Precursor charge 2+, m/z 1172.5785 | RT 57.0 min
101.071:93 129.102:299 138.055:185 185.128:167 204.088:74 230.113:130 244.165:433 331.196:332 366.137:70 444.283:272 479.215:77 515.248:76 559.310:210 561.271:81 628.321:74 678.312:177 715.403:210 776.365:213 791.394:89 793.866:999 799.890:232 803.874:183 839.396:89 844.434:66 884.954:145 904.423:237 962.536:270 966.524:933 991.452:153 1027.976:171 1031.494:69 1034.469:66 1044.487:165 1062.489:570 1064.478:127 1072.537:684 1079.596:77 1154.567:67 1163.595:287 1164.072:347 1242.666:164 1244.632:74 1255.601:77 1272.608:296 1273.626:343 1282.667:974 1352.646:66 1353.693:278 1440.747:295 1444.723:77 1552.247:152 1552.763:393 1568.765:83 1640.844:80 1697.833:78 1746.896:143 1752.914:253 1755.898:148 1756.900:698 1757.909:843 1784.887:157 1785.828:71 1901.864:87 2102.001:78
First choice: MKATESGAQSAPLPMEGVDISPK - 99%
PTMs: none
Elemental formula: C99H166N26O35S2
Error: -1.1 ppm
Intensity explained: 45%
Protein match: Peptidyl-prolyl cis-trans isomerase FKBP4 (FKBP4, Q02790)
Measured neutral mass: 2343.142 Da
Residues whose order the peaks leave open: M1-E5, S6-A8, P12-L13, P14-M15, G17-V18, P22-K23
Fragment matches: immonium Q (101.071) | y1-H2O (129.102) | y2 (244.165) | y3 (331.196) | y4 (444.283) | y5 (559.310) | b5 (561.271) | y7 (715.403) | b8 (776.365) | y8 (844.434) | b9 (904.423) | b10 (991.452) | b11-H2O (1044.487) | b11 (1062.489) | y10 (1072.537) | precursor-H2O++ (1163.595) | precursor-NH3++ (1164.072) | a13 (1244.632) | b13-NH3 (1255.601) | b13 (1272.608) | y12 (1282.667) | b14-NH3 (1352.646) | y13 (1353.693) | y14 (1440.747) | b18 (1785.828)

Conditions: The analysed material came from Homo sapiens. The sample: extract: whole proteome; method: triplex SILAC (light/medium/heavy), basic reversed-phase fractionation, Q Exactive; silac mix: light DMSO, medium lenalidomide 1 uM, heavy lenalidomide 10 uM; fraction: 02. The spectra were recorded with HCD fragmentation.